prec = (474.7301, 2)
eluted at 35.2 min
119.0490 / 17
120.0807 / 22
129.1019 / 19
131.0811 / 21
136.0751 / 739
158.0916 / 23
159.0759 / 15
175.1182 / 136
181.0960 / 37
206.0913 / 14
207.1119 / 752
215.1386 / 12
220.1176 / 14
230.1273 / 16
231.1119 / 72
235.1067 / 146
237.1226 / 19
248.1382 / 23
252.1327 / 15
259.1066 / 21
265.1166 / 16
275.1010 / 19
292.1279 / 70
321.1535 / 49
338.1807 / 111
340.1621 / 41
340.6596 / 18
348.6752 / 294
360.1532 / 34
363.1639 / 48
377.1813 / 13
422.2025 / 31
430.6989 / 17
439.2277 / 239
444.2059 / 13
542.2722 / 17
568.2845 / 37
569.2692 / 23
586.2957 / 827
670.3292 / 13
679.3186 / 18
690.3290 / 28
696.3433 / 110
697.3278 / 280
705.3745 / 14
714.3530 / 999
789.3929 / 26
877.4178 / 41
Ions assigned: 175.1182 y1 +R; 338.1807 y2 +Y; 439.2277 y3 +T; 586.2957 y4 +F; 714.3530 y5 +Q; 877.4178 y6 +Y; 235.1067 b2 +AY; 363.1639 b3 +Q; 158.0916 y1-NH3; 321.1535 y2-NH3; 422.2025 y3-NH3; 568.2845 y4-H2O; 569.2692 y4-NH3; 696.3433 y5-H2O; 697.3278 y5-NH3; 348.6752 y5-H2O++; 430.6989 y6-NH3++; 207.1119 a2; 237.1226 TY-CO internal; 265.1166 TY internal; 292.1279 YQ internal; 377.1813 QFT internal; 120.0807 imm. F; 136.0751 imm. Y
Candidates, best first:
* AYQFTYR (0.99)
Mods: none
Monoisotopic mass: 947.4501 Da
Mass error: -4.7 ppm
Share of listed intensity explained: 90%
Backbone bonds with an ion: 6 of 6
Protein match: Placenta-specific protein 1 (PLAC1, Q9HBJ0)
Position in protein: 70-76

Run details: Sample source (organism): Homo sapiens. The method of fragmentation was HCD.